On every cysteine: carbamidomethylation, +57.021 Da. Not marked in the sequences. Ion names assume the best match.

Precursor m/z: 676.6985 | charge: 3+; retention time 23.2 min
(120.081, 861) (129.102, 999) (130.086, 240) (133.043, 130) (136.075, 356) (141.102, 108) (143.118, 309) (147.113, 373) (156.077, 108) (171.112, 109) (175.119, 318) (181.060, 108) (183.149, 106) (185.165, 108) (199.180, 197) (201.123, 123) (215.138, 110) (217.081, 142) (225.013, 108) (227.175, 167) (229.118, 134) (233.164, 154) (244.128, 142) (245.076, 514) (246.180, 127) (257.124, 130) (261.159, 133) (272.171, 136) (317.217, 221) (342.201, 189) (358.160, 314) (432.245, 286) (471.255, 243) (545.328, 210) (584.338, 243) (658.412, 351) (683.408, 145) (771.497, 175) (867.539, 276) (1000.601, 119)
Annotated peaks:
y1-H2O: 129.102
y1-NH3: 130.086
imm C(cam): 133.043
y1: 147.113
y2: 246.180
y3: 317.217
internal DIL: 342.201
y4: 432.245
b5: 471.255
y5: 545.328
b6: 584.338
y6: 658.412
b7: 683.408
y7: 771.497
Proposed sequence: GADKVIVAGGNCDILIDAVK - high, 99%
Elemental formula: C87H150N24O29S | Monoisotopic mass: 2027.0721 Da | Precursor mass error: +0.8 ppm | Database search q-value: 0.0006 | Protein's organism: Kuenenia stuttgartiensis | Neutral mass: 2027.074 Da

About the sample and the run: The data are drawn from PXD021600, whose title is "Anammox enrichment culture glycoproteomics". The study's record names Candidatus Kuenenia stuttgartensis and Candidatus Brocadia sapporoensis. The sample: material: enrichment culture biomass. Proteolytic enzyme: trypsin. Instrument used: Q Exactive. Fragmentation used: HCD.